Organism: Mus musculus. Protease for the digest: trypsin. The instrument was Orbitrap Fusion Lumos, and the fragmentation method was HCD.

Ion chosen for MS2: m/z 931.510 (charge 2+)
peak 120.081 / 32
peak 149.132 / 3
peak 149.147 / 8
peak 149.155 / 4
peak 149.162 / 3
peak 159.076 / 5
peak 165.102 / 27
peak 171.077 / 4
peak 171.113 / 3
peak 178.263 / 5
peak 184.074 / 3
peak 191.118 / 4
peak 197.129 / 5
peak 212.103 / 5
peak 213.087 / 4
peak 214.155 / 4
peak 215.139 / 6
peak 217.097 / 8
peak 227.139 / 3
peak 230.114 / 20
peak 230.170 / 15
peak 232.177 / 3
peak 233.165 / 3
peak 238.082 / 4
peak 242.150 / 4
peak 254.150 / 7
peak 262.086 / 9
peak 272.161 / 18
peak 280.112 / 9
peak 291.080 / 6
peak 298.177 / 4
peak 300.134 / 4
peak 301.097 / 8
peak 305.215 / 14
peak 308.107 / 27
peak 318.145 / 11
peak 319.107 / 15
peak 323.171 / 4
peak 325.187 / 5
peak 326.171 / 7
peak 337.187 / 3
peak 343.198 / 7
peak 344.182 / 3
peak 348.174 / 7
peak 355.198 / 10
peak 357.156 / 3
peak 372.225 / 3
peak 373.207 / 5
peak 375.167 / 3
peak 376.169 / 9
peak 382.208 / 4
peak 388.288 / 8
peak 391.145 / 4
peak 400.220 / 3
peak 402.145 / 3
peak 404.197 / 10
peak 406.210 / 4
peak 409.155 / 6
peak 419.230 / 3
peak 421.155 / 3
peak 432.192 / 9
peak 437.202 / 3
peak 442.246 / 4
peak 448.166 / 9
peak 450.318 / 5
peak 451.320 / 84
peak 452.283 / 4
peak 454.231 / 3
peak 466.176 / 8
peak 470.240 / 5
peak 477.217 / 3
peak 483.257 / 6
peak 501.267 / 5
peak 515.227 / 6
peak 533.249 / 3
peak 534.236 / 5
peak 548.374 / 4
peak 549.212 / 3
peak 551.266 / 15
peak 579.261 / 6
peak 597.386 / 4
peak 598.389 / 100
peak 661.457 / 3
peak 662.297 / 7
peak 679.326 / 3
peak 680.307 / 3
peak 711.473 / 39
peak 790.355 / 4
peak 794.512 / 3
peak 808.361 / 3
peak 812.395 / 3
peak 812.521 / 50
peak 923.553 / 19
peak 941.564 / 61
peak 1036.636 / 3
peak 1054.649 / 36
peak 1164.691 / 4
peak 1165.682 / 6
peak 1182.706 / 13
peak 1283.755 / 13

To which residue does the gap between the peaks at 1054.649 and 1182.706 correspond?
The gap amounts to 128.057; the matching residue is glutamine (Q) at residue mass 128.059.

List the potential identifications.
FC(+57.02)TGLTQIETLFK(+304.21)
Assignment confidence: 99%

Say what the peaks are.
imm. F	120.081
internal-TG	159.076
internal-GL	171.113
internal-LT-H2O	197.129
internal-TQ-H2O	212.103
internal-QI-CO	214.155
internal-LT	215.139
internal-TQ	230.114
internal-QI	242.150
internal-TGL-H2O	254.150
internal-C(+57.02)T	262.086
internal-TGL	272.161
a2	280.112
internal-C(+57.02)TG-H2O	301.097
tag ion	305.215
b2	308.107
internal-C(+57.02)TG	319.107
internal-LTQ-H2O	325.187
internal-IET-H2O	326.171
internal-LTQ	343.198
internal-IET	344.182
internal-TGLT	373.207
b3-H2O	391.145
internal-GLTQ	400.220
b3	409.155
internal-C(+57.02)TGL	432.192
b4-H2O	448.166
y1	451.320
b4	466.176
a5	551.266
b5	579.261
y2	598.389
b6-H2O	662.297
b6	680.307
y3	711.473
b7-H2O	790.355
y4-H2O	794.512
b7	808.361
y4	812.521
y5-H2O	923.553
y5	941.564
y6-H2O	1036.636
y6	1054.649
y7-H2O	1164.691
y7-NH3	1165.682
y7	1182.706
y8	1283.755

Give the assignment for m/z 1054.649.
The peak at m/z 1054.649 is y6: the last 6 residues (IETLFK), charge 1+.

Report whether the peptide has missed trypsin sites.
The peptide contains none.

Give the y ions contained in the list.
y1, y2, y3, y4, y5, y6, y7 and y8.